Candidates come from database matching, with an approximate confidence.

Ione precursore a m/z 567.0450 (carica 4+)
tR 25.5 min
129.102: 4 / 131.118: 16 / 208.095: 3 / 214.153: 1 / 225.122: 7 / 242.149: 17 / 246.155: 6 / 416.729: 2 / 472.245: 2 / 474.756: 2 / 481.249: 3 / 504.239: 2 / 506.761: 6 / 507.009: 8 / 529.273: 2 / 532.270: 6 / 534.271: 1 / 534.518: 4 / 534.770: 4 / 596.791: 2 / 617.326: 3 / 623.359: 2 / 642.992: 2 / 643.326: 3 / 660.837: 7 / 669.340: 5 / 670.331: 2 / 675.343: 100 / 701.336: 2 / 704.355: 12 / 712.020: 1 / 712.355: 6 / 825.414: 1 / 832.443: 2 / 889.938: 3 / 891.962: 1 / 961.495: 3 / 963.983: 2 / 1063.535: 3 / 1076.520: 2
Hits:
1) LQPGSPRKPPMDEKSLEEAR (secure)
Modifications: none
Calculated mass: 2264.1583 Da
Matched intensity: 72%
Bonds covered: 11 of 19
Protein: Glutathione S-transferase A1 (GSTA1, P08263)
Residues: 198-217
Organism: Homo sapiens
Measured neutral mass: 2264.151 Da
Order taken from the database: L1-Q2, G4-S5, P6-K8, P9-M11, A19-R20
Peak annotations: y2 (246.155); y4 (504.239); y5 (617.326); y6 (704.355); y7 (832.443); y7(2+) (416.729); y8 (961.495); y8(2+) (481.249); y9 (1076.520); y12(2+) (701.336); y15(2+) (891.962); y17(2+) (963.983); y17(3+) (642.992); y18(3+) (675.343); y18(4+) (506.761); b2 (242.149); y8-H2O(2+) (472.245); b2-NH3 (225.122); a2 (214.153); internal PGSPRK (623.359); y18(4+)+i (507.009); y17(3+)+i (643.326)

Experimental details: Species sampled: Homo sapiens. Precursor fragmentation: HCD.